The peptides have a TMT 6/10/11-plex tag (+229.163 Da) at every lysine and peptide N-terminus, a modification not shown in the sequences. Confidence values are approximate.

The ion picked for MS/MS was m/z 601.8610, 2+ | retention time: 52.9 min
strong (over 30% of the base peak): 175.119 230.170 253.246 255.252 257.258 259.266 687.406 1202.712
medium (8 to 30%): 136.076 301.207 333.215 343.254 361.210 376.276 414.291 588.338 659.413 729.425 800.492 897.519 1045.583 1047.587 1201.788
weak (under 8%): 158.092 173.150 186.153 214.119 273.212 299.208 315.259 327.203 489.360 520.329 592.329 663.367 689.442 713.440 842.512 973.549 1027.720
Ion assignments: [(175.119, "y1"), (729.425, "y7"), (842.512, "y8"), (361.210, "b1"), (588.338, "b4"), (687.406, "b5"), (800.492, "b6"), (158.092, "y1-NH3"), (333.215, "a1"), (659.413, "a5"), (1202.712, "prec"), (230.170, "intact tag")]
Ranking: {"MIGGVLVER": 0.99}
Molecular formula: C50[13C]4H96N13[15N]O14S; Precursor mass error: +1.6 ppm; Intensity explained: 34%; Protein's organism: Pisum sativum; Residues whose order the peaks leave open: V7-E8

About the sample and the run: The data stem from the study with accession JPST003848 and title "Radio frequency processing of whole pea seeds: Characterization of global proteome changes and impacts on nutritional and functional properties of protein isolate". Source organism: Lathyrus oleraceus subsp. oleraceus. Conditions of this sample: material: seed protein isolate. Digested with trypsin. These spectra were measured on Q Exactive.